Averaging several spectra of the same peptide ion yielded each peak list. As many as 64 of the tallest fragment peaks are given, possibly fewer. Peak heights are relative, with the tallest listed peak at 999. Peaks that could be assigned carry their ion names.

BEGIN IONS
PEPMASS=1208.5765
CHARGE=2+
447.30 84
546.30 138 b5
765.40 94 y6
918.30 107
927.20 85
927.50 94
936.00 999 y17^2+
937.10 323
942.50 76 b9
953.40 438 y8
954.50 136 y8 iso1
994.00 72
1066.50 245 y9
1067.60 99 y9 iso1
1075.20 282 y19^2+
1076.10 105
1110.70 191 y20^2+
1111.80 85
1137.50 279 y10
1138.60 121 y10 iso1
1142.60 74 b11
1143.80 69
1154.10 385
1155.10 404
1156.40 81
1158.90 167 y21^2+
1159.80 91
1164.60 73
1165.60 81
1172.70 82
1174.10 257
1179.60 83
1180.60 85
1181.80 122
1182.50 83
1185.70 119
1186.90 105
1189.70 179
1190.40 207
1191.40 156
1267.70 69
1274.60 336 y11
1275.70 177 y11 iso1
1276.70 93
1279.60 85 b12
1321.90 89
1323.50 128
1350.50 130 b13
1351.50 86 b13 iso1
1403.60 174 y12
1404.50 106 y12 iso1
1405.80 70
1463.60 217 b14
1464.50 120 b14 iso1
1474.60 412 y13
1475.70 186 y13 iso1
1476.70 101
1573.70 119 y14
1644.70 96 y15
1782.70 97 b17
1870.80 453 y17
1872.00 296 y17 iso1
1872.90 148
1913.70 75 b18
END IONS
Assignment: VPAYDPEAVAEHAIGMMMTLNR (prob. 0.99)
Modifications: none; Calculated monoisotopic mass: 2415.1385 Da; Matched intensity: 60%; Backbone bonds with an ion: 15 of 21; Stretches of unproven order: Y4-D5, P6-E7, G15-M16, T19-R22

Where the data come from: The analysed material came from Escherichia coli. Frag. method: CID. Fragment m/z values are accurate only to about 0.5.